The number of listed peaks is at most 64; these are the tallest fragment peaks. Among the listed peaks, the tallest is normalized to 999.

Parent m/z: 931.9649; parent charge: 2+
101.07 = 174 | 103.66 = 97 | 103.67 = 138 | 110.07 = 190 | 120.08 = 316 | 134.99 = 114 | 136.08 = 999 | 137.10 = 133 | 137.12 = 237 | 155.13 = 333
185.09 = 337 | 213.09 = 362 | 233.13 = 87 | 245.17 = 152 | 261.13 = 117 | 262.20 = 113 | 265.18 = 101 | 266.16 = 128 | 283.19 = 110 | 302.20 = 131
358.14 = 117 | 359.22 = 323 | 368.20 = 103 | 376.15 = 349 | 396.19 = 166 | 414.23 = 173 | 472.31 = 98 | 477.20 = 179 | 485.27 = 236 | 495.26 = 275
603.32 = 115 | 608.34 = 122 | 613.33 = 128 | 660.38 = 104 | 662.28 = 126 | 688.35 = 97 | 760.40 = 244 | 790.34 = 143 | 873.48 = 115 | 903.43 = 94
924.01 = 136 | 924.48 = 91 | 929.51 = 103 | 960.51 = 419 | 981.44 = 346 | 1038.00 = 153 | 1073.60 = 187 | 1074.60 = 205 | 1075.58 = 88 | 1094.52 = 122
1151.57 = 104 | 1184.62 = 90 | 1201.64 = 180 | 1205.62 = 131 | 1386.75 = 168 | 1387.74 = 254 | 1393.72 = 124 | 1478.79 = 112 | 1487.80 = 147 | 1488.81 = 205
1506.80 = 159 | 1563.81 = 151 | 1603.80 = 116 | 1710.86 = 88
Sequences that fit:
  DPYTGQQISLFQAMQK[Label:13C(6)15N(2)] (confident, 99%)
PTMs: a heavy SILAC label on K16 | Elemental formula: C76[13C]6H127N19[15N]2O26S | Theoretical neutral mass: 1861.9124 Da | Measured neutral mass: 1861.915 Da | Order taken from the database: D1-P2, G5-Q6
Peak identities: {"101.07": "immonium Q", "120.08": "immonium F", "136.08": "immonium Y", "137.12": "y1-H2O", "155.13": "y1", "185.09": "a2", "213.09": "b2", "233.13": "internal PY-CO", "261.13": "internal PY", "265.18": "y2-H2O", "266.16": "y2-NH3", "283.19": "y2", "358.14": "b3-H2O", "376.15": "b3", "414.23": "y3", "477.20": "b4", "485.27": "y4", "613.33": "y5", "662.28": "b6", "760.40": "y6", "790.34": "b7", "873.48": "y7", "903.43": "b8", "960.51": "y8", "1073.60": "y9", "1074.60": "y9 isotope", "1184.62": "y10-NH3", "1201.64": "y10", "1386.75": "y12", "1487.80": "y13", "1488.81": "y13 isotope"}

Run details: This one is from Homo sapiens. The sample: strain: SNU-16; material: cells; health: stomach cancer; fraction: fraction 6. enzyme=trypsin. Peptides were fragmented with HCD and the spectra were recorded on Q Exactive.